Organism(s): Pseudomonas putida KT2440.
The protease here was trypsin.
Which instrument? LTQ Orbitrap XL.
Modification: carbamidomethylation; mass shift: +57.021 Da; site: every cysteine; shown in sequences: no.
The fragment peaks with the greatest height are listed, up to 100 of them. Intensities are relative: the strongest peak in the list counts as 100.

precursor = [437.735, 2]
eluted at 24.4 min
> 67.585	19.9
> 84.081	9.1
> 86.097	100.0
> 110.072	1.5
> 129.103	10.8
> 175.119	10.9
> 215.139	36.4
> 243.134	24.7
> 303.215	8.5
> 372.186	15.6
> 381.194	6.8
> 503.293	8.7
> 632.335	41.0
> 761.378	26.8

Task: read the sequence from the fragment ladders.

With a charge of 2+, the precursor at m/z 437.735 amounts to 873.455 Da as a neutral molecule.

y ladder from the C-terminus, baseline water + proton = 19.018:
y1 175.119: +156.101 = R
y2 303.215: +128.096 = K
y4 503.293: +200.078 = possibly A + E
y5 632.335: +129.042 = E
y6 761.378: +129.043 = E
From the last y ion to the whole peptide (MH+): 113.08 = L/I

These steps get as far as LEE[200.078 Da]KR, leaving the gaps open. L is written for L/I.

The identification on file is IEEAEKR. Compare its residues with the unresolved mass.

AE weighs 200.080, for the gap of 200.078.
Whole peptide: calculated 873.456 Da, measured 873.455.

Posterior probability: 99%
Fragment annotation:
ion	m/z
immonium L/I	86.097
y5	632.335
a2	215.139
y6	761.378
b2	243.134
y6-H2O++	372.186
y1	175.119
immonium K-NH3	84.081
y4	503.293
y2	303.215
y6++	381.194